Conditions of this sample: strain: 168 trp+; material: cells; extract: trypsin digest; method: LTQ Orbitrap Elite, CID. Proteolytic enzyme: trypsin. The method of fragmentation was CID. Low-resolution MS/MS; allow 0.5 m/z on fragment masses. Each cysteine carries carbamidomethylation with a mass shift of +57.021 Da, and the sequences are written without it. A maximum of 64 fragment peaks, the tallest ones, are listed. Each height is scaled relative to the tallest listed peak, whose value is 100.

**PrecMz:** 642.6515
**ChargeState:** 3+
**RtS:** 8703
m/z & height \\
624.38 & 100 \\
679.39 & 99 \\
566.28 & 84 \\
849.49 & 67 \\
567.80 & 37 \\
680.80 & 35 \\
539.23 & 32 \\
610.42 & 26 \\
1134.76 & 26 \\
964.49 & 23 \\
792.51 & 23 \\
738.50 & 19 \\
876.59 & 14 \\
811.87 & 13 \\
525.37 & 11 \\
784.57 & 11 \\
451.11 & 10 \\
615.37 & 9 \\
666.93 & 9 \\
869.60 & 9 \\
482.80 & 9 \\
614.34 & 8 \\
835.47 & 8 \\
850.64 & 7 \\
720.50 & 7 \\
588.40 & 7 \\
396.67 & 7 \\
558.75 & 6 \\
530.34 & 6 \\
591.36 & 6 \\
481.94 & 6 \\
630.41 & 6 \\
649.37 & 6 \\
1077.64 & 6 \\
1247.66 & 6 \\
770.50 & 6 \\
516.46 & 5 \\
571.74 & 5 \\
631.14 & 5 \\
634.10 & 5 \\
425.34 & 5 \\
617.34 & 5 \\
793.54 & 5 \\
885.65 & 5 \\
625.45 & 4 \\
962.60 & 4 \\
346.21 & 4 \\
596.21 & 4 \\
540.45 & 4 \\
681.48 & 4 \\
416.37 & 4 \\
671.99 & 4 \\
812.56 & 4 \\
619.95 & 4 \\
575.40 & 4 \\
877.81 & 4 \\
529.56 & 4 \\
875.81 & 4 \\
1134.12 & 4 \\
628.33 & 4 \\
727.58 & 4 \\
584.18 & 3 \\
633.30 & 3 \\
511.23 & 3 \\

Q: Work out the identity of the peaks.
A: y3 +FER (451.11), y4 +D (566.28), y5 +L (679.39), y6 +I (792.51), y7 +G (849.49), y7++ (425.34), y8 +L (962.60), y8++ (481.94), y15+++ (610.42), b5 (649.37), b6 +A (720.50), b7 +D (835.47), b8 +E (964.49), b8++ (482.80), b9 +L (1077.64), b9++ (539.23), b10 +G (1134.76), b10++ (567.80), b11 +I (1247.66), b11++ (624.38), b12++ +L (680.80), b13++ +D (738.50), b14++ +F (811.87), b15++ +E (876.59), b11-H2O++ (615.37), y6 M+1 (793.54), y7 M+1 (850.64)

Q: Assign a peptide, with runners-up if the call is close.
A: PHWDIADELGILDFER
Assignment confidence: high

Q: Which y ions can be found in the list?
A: y3, y4, y5, y6, y7, y8 and y15.